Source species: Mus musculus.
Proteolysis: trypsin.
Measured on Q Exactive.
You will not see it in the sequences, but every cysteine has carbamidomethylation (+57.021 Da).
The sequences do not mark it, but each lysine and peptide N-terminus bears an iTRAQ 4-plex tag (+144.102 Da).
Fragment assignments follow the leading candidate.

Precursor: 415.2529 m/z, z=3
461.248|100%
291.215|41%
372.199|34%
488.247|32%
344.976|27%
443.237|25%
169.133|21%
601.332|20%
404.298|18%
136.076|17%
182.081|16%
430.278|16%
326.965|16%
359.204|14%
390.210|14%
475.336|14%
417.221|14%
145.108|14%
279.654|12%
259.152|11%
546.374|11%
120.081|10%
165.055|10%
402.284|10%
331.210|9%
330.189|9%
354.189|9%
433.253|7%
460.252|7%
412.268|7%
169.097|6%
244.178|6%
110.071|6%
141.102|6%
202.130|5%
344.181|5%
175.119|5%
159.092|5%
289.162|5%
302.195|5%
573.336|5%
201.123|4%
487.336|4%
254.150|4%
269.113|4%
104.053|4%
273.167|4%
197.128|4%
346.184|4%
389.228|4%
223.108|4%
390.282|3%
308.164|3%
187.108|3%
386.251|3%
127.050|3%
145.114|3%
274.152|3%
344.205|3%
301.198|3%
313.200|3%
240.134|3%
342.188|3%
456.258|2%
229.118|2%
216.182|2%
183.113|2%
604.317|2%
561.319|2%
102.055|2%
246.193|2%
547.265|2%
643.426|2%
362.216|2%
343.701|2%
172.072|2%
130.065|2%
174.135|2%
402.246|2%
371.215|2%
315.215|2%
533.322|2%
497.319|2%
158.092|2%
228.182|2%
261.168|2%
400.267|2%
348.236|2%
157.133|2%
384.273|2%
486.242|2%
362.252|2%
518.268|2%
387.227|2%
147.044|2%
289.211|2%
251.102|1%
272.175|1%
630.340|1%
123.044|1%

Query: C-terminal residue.
The residue is lysine (K).

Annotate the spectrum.
291.215  y_1
404.298  y_2
475.336  y_3
546.374  y_4
643.426  y_5
244.178  b_1
359.204  b_2
488.247  b_3
601.332  b_4
216.182  a_1
331.210  a_2
460.252  a_3
573.336  a_4
240.134  internal PAA
102.055  E immonium
145.108  tag ion

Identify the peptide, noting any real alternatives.
VDELPAALK (almost certain)

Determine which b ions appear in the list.
b1, b2, b3 and b4.

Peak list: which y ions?
y1, y2, y3, y4 and y5.

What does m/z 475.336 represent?
m/z 475.336 is due to y_3, that is, the last 3 residues (ALK), charge 1+.